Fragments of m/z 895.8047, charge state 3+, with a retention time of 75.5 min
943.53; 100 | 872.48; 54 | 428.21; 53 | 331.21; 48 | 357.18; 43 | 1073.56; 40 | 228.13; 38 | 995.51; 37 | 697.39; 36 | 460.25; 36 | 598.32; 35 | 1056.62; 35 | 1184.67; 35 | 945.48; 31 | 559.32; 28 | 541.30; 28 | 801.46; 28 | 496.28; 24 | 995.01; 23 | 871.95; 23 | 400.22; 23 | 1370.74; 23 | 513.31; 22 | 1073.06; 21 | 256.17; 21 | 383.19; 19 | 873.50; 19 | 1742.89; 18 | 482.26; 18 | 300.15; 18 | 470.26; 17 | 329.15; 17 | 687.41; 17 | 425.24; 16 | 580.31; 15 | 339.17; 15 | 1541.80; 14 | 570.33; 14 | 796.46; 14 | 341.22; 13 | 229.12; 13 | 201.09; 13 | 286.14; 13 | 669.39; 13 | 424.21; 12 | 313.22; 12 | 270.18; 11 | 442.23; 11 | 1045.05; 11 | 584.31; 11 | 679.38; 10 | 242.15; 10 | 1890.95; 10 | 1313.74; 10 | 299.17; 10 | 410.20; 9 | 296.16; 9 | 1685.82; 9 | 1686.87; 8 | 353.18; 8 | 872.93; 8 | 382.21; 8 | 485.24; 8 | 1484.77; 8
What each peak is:
m/z 331.21: y3
m/z 460.25: y4
m/z 559.32: y5
m/z 687.41: y6
m/z 801.46: y7
m/z 1056.62: y10
m/z 1184.67: y11
m/z 1370.74: y13
m/z 1484.77: y14
m/z 1541.80: y15
m/z 871.95: y18^2+
m/z 945.48: y19^2+
m/z 995.01: y20^2+
m/z 1073.06: y22^2+
m/z 228.13: b3
m/z 357.18: b4
m/z 428.21: b5
m/z 541.30: b6
m/z 598.32: b7
m/z 697.39: b8
m/z 796.46: b9
m/z 943.53: b10
m/z 1742.89: b19
m/z 339.17: b4-H2O
m/z 410.20: b5-H2O
m/z 580.31: b7-H2O
m/z 679.38: b8-H2O
m/z 400.22: a5
m/z 513.31: a6
m/z 570.33: a7
m/z 669.39: a8
m/z 201.09: internal EA
m/z 229.12: internal VE
m/z 242.15: internal QI
m/z 256.17: internal GVV
m/z 270.18: internal LGV
m/z 286.14: internal GVE
m/z 300.15: internal VEA
m/z 341.22: internal ALGV
m/z 442.23: internal EQIA
m/z 995.51: y20^2+ isotope
m/z 1073.56: y22^2+ isotope
ID: AGVEALGVVFGGSGNGEQIAANKVEGVR 99%
Formula: C115H189N35O39
Precursor error: +1.5 ppm
Neutral mass: 2684.392 Da
Residues the ladder does not order: A1-V3, G11-S13, G16-E17, G26-R28

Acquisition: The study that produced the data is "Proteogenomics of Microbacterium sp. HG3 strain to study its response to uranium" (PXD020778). The sample originates from Microbacterium sp. Sample conditions: strain: HG3. Proteins were digested with trypsin. Spectra were acquired on Q Exactive HF.